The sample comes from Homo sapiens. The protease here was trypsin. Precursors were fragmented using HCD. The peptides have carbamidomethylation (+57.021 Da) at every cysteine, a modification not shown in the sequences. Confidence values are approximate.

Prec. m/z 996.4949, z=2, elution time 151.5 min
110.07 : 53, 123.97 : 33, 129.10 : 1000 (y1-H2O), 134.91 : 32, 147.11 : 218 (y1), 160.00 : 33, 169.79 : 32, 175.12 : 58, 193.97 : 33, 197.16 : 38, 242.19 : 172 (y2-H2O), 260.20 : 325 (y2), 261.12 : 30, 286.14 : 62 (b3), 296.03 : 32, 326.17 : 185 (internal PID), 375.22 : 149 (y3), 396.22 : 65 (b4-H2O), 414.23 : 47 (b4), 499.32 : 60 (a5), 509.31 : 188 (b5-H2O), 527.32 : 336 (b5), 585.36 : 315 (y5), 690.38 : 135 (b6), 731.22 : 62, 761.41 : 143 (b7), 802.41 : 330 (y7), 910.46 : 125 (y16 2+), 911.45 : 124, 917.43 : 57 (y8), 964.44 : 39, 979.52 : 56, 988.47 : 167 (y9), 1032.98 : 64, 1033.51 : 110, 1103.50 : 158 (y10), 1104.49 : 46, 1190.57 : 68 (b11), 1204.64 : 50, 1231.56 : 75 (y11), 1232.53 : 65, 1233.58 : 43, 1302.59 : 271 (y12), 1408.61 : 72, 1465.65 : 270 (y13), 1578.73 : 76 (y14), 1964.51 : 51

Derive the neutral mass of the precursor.
1990.975 Da, which is the difference m/z − 1.00728 multiplied by 2.

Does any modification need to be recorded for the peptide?
Modifications to report: none.

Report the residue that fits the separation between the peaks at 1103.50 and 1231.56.
With a residue mass of 128.06, glutamine (Q) matches the gap of 128.06.

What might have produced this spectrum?
- GDLKLYAQDADGCPIDIK (prob. 0.99)

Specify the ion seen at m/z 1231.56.
You are looking at y11 at m/z 1231.56, which corresponds to the last 11 residues (QDADGCPIDIK), charge 1+.

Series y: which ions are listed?
y1, y2, y3, y5, y7, y8, y9, y10, y11, y12, y13, y14 and y16.

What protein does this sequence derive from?
Filamin-C (FLNC, Q14315), residues 700 to 717.